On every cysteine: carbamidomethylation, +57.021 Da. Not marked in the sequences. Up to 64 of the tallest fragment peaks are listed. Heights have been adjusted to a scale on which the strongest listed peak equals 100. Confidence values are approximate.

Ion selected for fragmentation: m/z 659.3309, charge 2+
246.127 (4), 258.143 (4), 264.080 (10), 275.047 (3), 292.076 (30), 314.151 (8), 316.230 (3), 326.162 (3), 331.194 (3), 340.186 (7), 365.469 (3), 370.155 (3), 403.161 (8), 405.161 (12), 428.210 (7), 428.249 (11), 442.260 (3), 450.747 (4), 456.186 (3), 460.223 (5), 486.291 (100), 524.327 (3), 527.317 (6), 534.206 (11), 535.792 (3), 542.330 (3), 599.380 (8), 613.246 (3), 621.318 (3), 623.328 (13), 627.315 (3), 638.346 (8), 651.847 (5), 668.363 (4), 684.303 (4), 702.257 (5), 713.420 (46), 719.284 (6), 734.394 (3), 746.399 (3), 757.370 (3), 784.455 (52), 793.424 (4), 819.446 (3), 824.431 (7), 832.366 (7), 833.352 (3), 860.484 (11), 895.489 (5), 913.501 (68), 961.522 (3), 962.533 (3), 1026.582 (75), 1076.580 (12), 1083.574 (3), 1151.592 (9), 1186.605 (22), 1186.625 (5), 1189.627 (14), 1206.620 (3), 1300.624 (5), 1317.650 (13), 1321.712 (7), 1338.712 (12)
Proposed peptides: {"MCLEANIPLEK": "very high, 99%"}
Mods: only the fixed ones
Molecular formula: C56H96N14O18S2
Theoretical neutral mass: 1316.6468 Da
Matched intensity: 68%
Cleavages seen: 7 of 10
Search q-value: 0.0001
Organism: Mus musculus
Stretches of unproven order: P8-K11
Peaks accounted for:
246.127 4 unassigned
258.143 4 y2-H2O
264.080 10 a2
275.047 3 unassigned
292.076 30 b2
314.151 8 unassigned
316.230 3 unassigned
326.162 3 unassigned
331.194 3 unassigned
340.186 7 int(PLE)
365.469 3 unassigned
370.155 3 unassigned
403.161 8 int(CLE)
405.161 12 b3
428.210 7 int(LEAN)
428.249 11 unassigned
442.260 3 unassigned
450.747 4 unassigned
456.186 3 unassigned
460.223 5 unassigned
486.291 100 y4
524.327 3 unassigned
527.317 6 unassigned
534.206 11 b4
535.792 3 unassigned
542.330 3 unassigned
599.380 8 y5
613.246 3 unassigned
621.318 3 unassigned
623.328 13 unassigned
627.315 3 unassigned
638.346 8 unassigned
651.847 5 unassigned
668.363 4 unassigned
684.303 4 unassigned
702.257 5 b6-NH3
713.420 46 y6
719.284 6 b6
734.394 3 unassigned
746.399 3 unassigned
757.370 3 unassigned
784.455 52 y7
793.424 4 unassigned
819.446 3 unassigned
824.431 7 unassigned
832.366 7 b7
833.352 3 unassigned
860.484 11 unassigned
895.489 5 y8-H2O
913.501 68 y8
961.522 3 unassigned
962.533 3 unassigned
1026.582 75 y9
1076.580 12 unassigned
1083.574 3 unassigned
1151.592 9 unassigned
1186.605 22 y10
1186.625 5 unassigned
1189.627 14 unassigned
1206.620 3 unassigned
1300.624 5 unassigned
1317.650 13 parent
1321.712 7 unassigned
1338.712 12 unassigned

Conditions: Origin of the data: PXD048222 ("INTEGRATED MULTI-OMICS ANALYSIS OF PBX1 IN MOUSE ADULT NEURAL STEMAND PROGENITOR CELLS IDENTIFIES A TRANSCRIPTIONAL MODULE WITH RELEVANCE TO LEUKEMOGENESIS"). Organism: Mus musculus. Digestion protease: trypsin. Instrument | timsTOF Pro 2. The software merged each recognised isotope cluster into one peak at charge 1.